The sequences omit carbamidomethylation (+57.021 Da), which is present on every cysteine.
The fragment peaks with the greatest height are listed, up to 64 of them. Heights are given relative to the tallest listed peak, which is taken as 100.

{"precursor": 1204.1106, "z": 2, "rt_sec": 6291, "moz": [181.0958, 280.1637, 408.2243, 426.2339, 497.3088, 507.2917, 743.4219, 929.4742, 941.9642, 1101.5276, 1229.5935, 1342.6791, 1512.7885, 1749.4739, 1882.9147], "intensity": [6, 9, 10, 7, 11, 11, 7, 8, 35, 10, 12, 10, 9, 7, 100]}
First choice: AGVPTVPGSEGLIQGDADAIANAQR
Match confidence: 90%
PTMs: none
Calculated monoisotopic mass: 2406.2139 Da
Explained intensity: 87%
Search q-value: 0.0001
Protein: Biotin carboxylase (CHLRE_08g359350v5, A0A2K3DGE7)
Residues: 168-192
Taxon: Chlamydomonas reinhardtii
Order taken from the database: A1-T5, P7-E10, G11-L12, G15-D16, A17-D18, A19-R25
Peaks accounted for: 408.2243 b5-H2O, 426.2339 b5, 507.2917 b6-H2O, 743.4219 y7, 929.4742 y9, 941.9642 y19^2, 1101.5276 y11, 1229.5935 y12, 1342.6791 y13, 1512.7885 y15, 1882.9147 y19

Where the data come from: Species: Chlamydomonas reinhardtii. Sample conditions: material: soluble secretome of mating gametes; extract: SDS-PAGE gel slice, tryptic digest. Protease: trypsin. The instrument in this experiment was Orbitrap Fusion.